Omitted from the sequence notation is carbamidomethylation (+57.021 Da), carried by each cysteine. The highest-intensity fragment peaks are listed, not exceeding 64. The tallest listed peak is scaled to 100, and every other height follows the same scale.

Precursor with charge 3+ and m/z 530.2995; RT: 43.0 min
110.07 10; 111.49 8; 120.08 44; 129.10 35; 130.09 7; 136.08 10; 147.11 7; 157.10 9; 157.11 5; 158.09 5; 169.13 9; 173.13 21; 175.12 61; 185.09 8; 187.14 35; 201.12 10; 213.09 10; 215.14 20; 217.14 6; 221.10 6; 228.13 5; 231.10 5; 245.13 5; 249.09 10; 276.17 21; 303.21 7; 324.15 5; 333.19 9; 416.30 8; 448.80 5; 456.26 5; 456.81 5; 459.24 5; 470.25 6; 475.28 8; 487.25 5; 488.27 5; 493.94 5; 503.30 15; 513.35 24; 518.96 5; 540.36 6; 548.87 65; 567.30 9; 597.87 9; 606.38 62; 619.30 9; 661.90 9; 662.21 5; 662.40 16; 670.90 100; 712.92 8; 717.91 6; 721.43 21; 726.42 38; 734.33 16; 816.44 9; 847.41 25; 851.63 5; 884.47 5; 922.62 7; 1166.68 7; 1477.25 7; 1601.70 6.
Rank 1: M[+15.9949]TEDALRLNLLKR, confident
Formula: C67H121N21O21S
Calculated monoisotopic mass: 1587.8767 Da
Precursor error: +0.0 ppm
Taxon: Homo sapiens
Observed mass: 1587.877 Da
Peak annotations: {"157.11": "y1-H2O", "158.09": "y1-NH3", "175.12": "y1", "185.09": "b2-CH4SO", "213.09": "int. TE-H2O", "221.10": "a2", "228.13": "int. LN", "231.10": "int. TE", "249.09": "b2", "303.21": "y2", "416.30": "y3", "456.81": "y7 2+", "513.35": "y8 2+", "540.36": "y9-NH3 2+", "548.87": "y9 2+", "597.87": "y10-NH3 2+", "606.38": "y10 2+", "661.90": "y11-H2O 2+", "662.40": "y11-NH3 2+", "670.90": "y11 2+", "712.92": "y12-NH3 2+", "721.43": "y12 2+"}

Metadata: The biological source of the sample is Homo sapiens. Proteolysis: trypsin. The fragments were produced by HCD.